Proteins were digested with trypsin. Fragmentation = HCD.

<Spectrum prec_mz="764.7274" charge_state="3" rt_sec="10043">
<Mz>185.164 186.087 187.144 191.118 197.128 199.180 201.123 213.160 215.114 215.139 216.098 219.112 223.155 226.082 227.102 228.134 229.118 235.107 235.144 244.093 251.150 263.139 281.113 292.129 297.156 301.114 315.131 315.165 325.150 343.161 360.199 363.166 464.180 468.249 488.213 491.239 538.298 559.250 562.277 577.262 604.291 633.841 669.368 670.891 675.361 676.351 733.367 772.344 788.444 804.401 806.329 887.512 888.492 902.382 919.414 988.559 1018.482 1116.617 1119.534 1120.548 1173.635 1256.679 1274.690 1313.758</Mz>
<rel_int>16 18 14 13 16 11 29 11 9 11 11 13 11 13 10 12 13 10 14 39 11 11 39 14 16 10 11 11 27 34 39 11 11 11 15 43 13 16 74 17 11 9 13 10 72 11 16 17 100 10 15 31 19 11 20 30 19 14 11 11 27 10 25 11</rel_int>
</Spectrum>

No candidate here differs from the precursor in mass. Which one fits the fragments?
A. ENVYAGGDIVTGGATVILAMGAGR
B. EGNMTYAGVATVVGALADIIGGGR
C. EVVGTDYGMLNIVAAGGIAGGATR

Choice A, ENVYAGGDIVTGGATVILAMGAGR.

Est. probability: 99%
Identified fragments: 788.444 is y8, 562.277 is y6, 675.361 is y7, 491.239 is y5, 360.199 is y4, 244.093 is b2, 343.161 is b3, 887.512 is y9, 988.559 is y10, 201.123 is int(VT), 325.150 is b3-H2O, 1173.635 is y13, 1274.690 is y14, 919.414 is b9, 1018.482 is b10, 186.087 is int(AGG), 577.262 is b5, 185.164 is int(IV-CO), 559.250 is b5-H2O, 806.329 is b8, 488.213 is b4-H2O, 1116.617 is y12, 235.144 is int(VY-CO), 292.129 is int(YAG), 229.118 is int(DI), 226.082 is b2-H2O, 216.098 is a2, 213.160 is int(IV), 263.139 is int(VY), 315.165 is a3, 902.382 is b9-NH3, 1119.534 is b11, 235.107 is int(YA), 1256.679 is y14-H2O, 301.114 is int(AGGD), 215.114 is y2-NH3